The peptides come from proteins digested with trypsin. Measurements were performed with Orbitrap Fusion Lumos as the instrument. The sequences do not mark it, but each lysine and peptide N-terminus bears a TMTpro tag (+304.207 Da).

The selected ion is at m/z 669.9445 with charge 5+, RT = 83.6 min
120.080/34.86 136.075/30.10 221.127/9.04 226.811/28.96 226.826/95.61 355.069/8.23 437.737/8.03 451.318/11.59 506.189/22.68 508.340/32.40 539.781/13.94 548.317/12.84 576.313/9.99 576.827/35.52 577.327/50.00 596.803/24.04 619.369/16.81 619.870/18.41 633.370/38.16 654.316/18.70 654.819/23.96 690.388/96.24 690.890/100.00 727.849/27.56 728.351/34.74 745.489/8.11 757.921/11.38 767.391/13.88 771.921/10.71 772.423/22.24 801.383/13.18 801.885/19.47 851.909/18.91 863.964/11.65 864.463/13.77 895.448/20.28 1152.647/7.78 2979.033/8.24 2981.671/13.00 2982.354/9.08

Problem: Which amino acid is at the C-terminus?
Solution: Lysine [K].

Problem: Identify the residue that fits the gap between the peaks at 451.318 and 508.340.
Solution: The separation is 57.022, consistent with glycine (G) at residue mass 57.021.

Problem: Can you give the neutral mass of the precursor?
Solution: 3344.686 Da, from (m/z − 1.00728) × 5.

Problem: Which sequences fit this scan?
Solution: FRPYVGAGINYTTFFDNGFNDHGK - 99%

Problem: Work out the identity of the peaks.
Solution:
451.32 y1
508.34 y2
437.74 y5^2+
539.78 y7^2+
596.80 y8^2+
654.32 y9^2+
727.85 y10^2+
801.38 y11^2+
851.91 y12^2+
548.32 b7^2+
1152.65 b8
576.83 b8^2+
633.37 b9^2+
690.39 b10^2+
771.92 b11^2+
863.96 b13-18^2+
864.46 b13-17^2+
120.08 immonium F
136.08 immonium Y
577.33 b8^2+ M+1
654.82 y9^2+ M+1
690.89 b10^2+ M+1
728.35 y10^2+ M+1
801.89 y11^2+ M+1

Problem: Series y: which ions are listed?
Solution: y1, y2, y5, y7, y8, y9, y10, y11 and y12.

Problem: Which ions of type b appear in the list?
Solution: b7, b8, b9, b10 and b11.

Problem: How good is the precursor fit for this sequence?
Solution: m/z (calc) = 669.9446; error = -0.1 ppm.

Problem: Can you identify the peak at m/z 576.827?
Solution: The ion b8^2+ accounts for m/z 576.827: the first 8 residues (FRPYVGAG), charge 2+.